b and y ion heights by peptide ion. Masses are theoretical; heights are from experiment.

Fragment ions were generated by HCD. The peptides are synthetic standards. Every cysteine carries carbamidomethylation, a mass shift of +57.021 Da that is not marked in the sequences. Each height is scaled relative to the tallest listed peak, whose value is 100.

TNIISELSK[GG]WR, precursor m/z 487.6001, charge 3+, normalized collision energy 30
175.119	13	y1
216.098	79	b2
302.172	4	y3++
329.182	25	b3
345.688	8	y4++
361.198	40	y2
402.230	15	y5++
442.266	6	b4
466.751	2	y6++
510.267	19	y7++
529.298	2	b5
566.809	9	y8++
603.336	36	y3
658.341	5	b6
690.368	100	y4
803.452	42	y5
932.495	16	y6
1019.527	61	y7
1132.611	8	y8

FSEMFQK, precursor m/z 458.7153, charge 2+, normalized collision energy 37
147.113	50	y1
235.108	30	b2
275.171	61	y2
364.150	14	b3
422.240	100	y3
495.191	17	b4
553.280	61	y4
682.323	24	y5
769.355	64	y6

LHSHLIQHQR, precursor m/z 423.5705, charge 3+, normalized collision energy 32
175.119	65	y1
220.622	13	y3++
238.124	11	b4++
251.150	66	b2
294.666	4	b5++
303.178	29	y2
338.182	41	b3
341.193	5	y5++
440.236	64	y3
466.265	24	y7++
475.241	36	b4
509.781	24	y8++
568.295	100	y4
578.310	13	y9++
588.325	20	b5
681.379	59	y5
794.463	49	y6
931.522	4	y7
1018.554	3	y8

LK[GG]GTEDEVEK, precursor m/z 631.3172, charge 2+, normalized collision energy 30
147.113	10	y1
276.155	12	y2
356.229	20	b2
375.224	5	y3
413.251	3	b3
504.266	7	y4
574.775	37	y9++
619.293	6	y5
849.384	6	y7
887.411	9	b7
906.405	100	y8
986.479	9	b8
1115.521	6	b9
1148.543	5	y9

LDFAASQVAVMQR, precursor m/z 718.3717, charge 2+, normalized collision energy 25
175.119	14	y1
229.118	14	b2
303.178	14	y2
376.187	32	b3
434.218	55	y3
447.224	18	b4
518.261	27	b5
533.286	36	y4
604.324	95	y5
703.392	50	y6
733.352	5	b7
831.451	36	y7
832.420	32	b8
903.457	5	b9
918.483	100	y8
989.520	73	y9
1002.525	14	b10
1060.557	32	y10
1207.625	5	y11

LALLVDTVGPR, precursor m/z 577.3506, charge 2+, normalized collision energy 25
185.128	40	b2
272.172	5	y2
298.213	60	b3
329.193	17	y3
411.297	19	b4
428.262	6	y4
428.748	3	y8++
485.290	22	y9++
510.365	8	b5
520.809	2	y10++
529.309	11	y5
625.392	2	b6
644.336	56	y6
726.440	2	b7
743.405	100	y7
825.508	1	b8
856.489	54	y8
969.573	27	y9
1040.610	7	y10

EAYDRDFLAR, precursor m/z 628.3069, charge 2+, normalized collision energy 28
175.119	49	y1
201.087	7	b2
246.156	9	y2
318.143	1	b5++
359.240	7	y3
364.150	1	b3
389.222	100	y6++
446.735	4	y7++
506.309	66	y4
528.267	6	y8++
563.786	69	y9++
621.336	16	y5
635.278	5	b5
750.305	49	b6
897.374	10	b7
1010.458	15	b8
1081.495	28	b9

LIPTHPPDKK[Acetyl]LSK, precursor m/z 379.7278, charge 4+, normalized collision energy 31
147.113	29	y1
227.175	15	b2
234.145	23	y2
318.859	2	y8+++
347.229	9	y3
364.545	7	y9+++
429.258	33	y7++
430.579	24	y11+++
477.785	100	y8++
517.334	15	y4
546.314	21	y9++
596.838	7	y10++
645.429	14	y5
760.456	11	y6
857.509	40	y7
954.562	64	y8

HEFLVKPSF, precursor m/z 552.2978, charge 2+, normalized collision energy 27
166.086	3	y1
253.118	10	y2
267.109	95	b2
350.171	100	y3
414.177	23	b3
426.242	25	b7++
469.758	19	b8++
478.266	32	y4
527.261	36	b4
577.334	12	y5
626.330	64	b5
690.419	15	y6
754.425	31	b6
837.487	64	y7
966.529	30	y8

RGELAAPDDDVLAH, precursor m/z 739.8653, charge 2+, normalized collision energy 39
156.077	100	y1
214.130	1	b2
227.114	34	y2
340.198	5	y3
343.172	5	b3
456.257	2	b4
527.294	8	b5
598.331	26	b6
810.410	16	b8
925.437	16	b9
1040.464	77	b10
1139.533	11	b11
1252.617	6	b12
1323.654	4	b13

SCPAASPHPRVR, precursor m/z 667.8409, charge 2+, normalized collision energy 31
175.119	23	y1
248.070	24	b2
274.187	4	y2
381.230	6	y6++
416.160	9	b4
487.197	4	b5
527.341	12	y4
544.310	100	y10++
624.325	11	y11++
761.453	15	y6
808.341	8	b8
848.485	9	y7
919.522	10	y8
1087.612	22	y10
1160.563	11	b11